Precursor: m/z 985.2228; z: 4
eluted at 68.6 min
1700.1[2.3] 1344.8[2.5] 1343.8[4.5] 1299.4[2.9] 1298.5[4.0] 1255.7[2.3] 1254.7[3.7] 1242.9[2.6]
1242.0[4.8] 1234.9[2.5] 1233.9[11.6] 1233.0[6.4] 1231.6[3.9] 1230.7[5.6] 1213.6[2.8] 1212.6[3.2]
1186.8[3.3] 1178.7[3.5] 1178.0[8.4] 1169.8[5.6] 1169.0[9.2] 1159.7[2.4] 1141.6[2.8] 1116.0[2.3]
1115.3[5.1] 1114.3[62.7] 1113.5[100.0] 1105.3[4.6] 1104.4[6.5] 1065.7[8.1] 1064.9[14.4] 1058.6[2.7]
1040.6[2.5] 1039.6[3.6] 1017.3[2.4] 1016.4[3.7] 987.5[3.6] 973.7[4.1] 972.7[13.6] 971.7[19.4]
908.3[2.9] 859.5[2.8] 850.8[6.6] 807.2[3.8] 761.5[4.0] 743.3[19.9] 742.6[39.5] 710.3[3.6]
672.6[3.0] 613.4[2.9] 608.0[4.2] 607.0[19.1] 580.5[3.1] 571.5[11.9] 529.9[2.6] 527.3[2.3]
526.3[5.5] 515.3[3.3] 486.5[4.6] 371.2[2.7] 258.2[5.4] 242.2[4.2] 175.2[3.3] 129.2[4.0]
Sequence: AEGQESEGAQATALLQEPPSEDSPSLESKPLGASSFHR
P(correct): 98%
Intensity explained: 63%
Bond coverage: 19 of 37
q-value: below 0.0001
Species: Toxoplasma gondii
Residues the ladder does not order: A1-G3, Q4-E5, S6-A9, S20-D22, P24-E27, S28-K29, P30-L31, G32-H37
Fragment annotation: 1113.5: y(21)++ | 742.6: y(21)+++ | 743.3: y(7)-H2O | 971.7: y(9) | 607.0: b(13)-H2O++ | 1064.9: y(20)++ | 972.7: y(9) 13C | 571.5: b(12)-H2O++ | 1178.0: y(22)++ | 850.8: y(16)++ | 1230.7: b(13) | 258.2: b(3) | 1242.0: y(23)++ | 486.5: y(9)++ | 1343.8: b(14) | 761.5: y(7) | 1298.5: y(24)++ | 1231.6: b(13) 13C | 807.2: y(15)++ | 1016.4: y(19)++ | 987.5: b(10) | 710.3: y(20)+++ | 1186.8: y(11) | 515.3: b(5) | 175.2: y(1) | 859.5: b(9) | 1141.6: b(12)-H2O | 1058.6: b(11) | 1344.8: b(14) 13C | 1159.7: b(12) | 1700.1: y(16)

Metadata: Material from Toxoplasma gondii was analysed. For digestion, trypsin was used. Instrument of acquisition: Orbitrap Eclipse. Low-resolution MS/MS; allow 0.5 m/z on fragment masses.